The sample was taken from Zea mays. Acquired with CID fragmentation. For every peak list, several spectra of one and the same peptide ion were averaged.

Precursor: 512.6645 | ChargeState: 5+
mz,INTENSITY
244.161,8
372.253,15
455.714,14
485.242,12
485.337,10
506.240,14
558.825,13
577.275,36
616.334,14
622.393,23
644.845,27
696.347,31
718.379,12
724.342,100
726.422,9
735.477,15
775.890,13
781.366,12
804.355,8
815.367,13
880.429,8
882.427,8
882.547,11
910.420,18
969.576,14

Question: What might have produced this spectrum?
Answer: RHPDAFWVDFGDFSFLHIKPK
Conf.: 99%
Not ruled out: none close

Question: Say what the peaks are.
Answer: 244.16 [y2]; 372.25 [y3]; 455.71 [b7²⁺]; 485.24 [int(SFLH)]; 485.34 [y4]; 506.24 [b4]; 558.83 [y9²⁺]; 577.28 [b5]; 616.33 [y10²⁺]; 622.39 [y5]; 644.85 [y11²⁺]; 696.35 [a6]; 718.38 [y12²⁺]; 724.34 [b6]; 735.48 [y6]; 775.89 [y13²⁺]; 882.43 [a7]; 882.55 [y7]; 910.42 [b7]; 969.58 [y8]

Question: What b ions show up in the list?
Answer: b4, b5, b6 and b7.

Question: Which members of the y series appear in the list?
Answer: y2, y3, y4, y5, y6, y7, y8, y9, y10, y11, y12 and y13.

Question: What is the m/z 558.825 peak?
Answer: m/z: 558.825 | Ion: y9²⁺ | Description: the last 9 residues (FSFLHIKPK), charge 2+

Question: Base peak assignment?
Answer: m/z 724.342 is identified as b6, representing the first 6 residues (RHPDAF), charge 1+.